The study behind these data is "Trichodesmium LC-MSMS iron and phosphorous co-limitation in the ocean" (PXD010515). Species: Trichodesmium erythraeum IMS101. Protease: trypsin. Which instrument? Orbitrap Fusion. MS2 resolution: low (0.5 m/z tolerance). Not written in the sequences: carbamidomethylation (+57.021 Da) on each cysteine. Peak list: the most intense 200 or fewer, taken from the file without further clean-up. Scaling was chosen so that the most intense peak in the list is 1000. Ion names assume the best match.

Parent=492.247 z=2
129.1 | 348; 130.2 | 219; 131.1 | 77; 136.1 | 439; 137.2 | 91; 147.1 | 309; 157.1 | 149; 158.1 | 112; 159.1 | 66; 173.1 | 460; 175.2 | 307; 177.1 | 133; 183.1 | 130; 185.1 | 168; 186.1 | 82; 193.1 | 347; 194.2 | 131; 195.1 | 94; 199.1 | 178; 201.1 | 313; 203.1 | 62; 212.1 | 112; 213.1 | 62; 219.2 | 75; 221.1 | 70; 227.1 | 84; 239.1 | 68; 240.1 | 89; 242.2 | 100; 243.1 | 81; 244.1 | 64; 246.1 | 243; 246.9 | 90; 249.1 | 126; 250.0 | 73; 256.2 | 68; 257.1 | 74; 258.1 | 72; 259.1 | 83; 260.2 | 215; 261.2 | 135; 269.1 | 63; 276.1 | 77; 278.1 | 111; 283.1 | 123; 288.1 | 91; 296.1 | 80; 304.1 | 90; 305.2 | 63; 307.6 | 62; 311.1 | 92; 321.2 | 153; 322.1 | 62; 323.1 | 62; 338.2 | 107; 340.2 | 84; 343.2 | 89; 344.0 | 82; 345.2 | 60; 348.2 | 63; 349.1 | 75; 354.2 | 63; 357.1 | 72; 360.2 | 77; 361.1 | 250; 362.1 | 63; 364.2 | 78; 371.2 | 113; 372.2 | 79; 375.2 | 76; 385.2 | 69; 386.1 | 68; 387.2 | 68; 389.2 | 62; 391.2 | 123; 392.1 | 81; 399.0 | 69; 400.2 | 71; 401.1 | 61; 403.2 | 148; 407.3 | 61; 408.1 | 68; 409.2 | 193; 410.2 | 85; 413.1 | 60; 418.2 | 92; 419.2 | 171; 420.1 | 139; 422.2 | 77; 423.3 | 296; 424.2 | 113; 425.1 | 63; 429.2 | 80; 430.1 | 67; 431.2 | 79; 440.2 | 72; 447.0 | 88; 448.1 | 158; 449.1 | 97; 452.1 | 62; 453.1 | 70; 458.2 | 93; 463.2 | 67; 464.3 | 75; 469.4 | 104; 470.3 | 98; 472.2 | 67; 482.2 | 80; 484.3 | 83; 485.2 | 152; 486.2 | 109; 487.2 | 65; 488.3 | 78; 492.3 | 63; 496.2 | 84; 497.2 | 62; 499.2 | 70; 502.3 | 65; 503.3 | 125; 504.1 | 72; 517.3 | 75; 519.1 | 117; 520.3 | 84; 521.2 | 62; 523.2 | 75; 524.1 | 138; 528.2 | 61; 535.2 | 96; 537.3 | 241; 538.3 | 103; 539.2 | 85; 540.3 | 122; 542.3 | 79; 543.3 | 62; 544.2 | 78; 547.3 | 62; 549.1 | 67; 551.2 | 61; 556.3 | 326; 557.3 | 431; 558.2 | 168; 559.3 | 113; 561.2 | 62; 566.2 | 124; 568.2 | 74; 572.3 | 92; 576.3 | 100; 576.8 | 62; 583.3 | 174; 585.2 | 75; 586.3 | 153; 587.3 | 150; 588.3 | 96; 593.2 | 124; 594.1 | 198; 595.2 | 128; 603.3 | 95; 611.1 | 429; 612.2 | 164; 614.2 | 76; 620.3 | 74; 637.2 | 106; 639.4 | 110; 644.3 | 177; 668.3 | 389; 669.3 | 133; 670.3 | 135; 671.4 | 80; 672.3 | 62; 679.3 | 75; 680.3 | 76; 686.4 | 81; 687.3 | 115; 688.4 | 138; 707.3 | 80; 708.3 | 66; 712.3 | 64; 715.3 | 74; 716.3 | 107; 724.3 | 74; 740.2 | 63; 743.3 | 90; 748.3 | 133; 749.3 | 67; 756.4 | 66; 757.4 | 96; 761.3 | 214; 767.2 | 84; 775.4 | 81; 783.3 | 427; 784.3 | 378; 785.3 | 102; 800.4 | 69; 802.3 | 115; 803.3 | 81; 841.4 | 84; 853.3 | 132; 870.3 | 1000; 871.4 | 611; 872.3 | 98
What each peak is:
- y1-H2O, 129.1
- Y immonium, 136.1
- y1, 147.1
- a2, 173.1
- b2-H2O, 183.1
- b2, 201.1
- y2-H2O, 242.2
- y2, 260.2
- a3, 288.1
- y3, 423.3
- y3 13C, 424.2
- b4-H2O, 429.2
- y4, 537.3
- y4 13C, 538.3
- b5-NH3, 544.2
- b5, 561.2
- y5, 668.3
- y5 13C, 669.3
- b6-NH3, 707.3
- b6, 724.3
- y6, 783.3
- y7, 870.3
- y7 13C, 871.4
Match: ISDMNYLK (very strong)
Mods: none
Explained intensity: 25%
Cleavages seen: 7 of 7
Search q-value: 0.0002
Protein: HAD-superfamily hydrolase, subfamily IA, variant 3 (Tery_0409, Q119F1)
Location: 218-225